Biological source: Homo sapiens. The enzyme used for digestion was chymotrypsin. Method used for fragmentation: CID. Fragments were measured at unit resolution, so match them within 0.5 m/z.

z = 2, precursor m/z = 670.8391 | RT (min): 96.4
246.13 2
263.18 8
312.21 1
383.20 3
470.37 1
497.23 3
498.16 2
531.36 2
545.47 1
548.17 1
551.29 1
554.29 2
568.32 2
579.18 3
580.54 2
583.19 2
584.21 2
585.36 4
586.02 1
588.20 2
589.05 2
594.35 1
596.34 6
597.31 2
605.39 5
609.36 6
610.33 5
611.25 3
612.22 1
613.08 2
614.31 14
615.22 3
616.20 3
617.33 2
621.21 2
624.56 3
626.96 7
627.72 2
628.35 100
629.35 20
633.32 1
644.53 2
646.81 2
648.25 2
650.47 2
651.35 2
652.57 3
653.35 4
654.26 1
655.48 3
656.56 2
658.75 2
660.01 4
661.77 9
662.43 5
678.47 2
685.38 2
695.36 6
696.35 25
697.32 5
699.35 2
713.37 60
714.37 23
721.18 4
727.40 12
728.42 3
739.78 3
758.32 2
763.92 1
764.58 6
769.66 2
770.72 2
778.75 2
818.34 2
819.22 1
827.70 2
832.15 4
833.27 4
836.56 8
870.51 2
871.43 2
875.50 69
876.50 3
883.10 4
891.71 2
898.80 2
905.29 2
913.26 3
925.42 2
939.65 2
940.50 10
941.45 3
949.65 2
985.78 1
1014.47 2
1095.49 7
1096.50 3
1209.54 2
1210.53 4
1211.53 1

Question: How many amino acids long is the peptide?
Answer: 13 residues long.

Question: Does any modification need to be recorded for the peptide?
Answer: None to report.

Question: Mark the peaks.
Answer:
| m/z | ion |
|---|---|
| 246.13 | y2 +NL |
| 628.35 | y6 |
| 727.40 | y7 +V |
| 1014.47 | y10 +DGD |
| 614.31 | b6 |
| 713.37 | b7 +V |
| 925.42 | b9 +PD |
| 1095.49 | b11 +GL |
| 1210.53 | y12-NH3 |
| 596.34 | b6-H2O |
| 695.36 | b7-H2O |
| 696.35 | b7-NH3 |
| 685.38 | a7 |
| 661.77 | precursor-H2O(2+) |
| 615.22 | b6+i |
| 629.35 | y6+i |
| 697.32 | b7-NH3+i |
| 714.37 | b7+i |
| 728.42 | y7+i |
| 1096.50 | b11+i |
| 1211.53 | y12-NH3+i |

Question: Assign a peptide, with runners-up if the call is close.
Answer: IVNDGDVPDGLNL
How sure: confident, 99%

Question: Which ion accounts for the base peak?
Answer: What appears at m/z 628.35 is y6, namely the last 6 residues (PDGLNL), charge 1+.

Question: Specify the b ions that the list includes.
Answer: b6, b7, b9 and b11.

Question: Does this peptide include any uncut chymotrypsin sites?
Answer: 1 left uncut: after L11.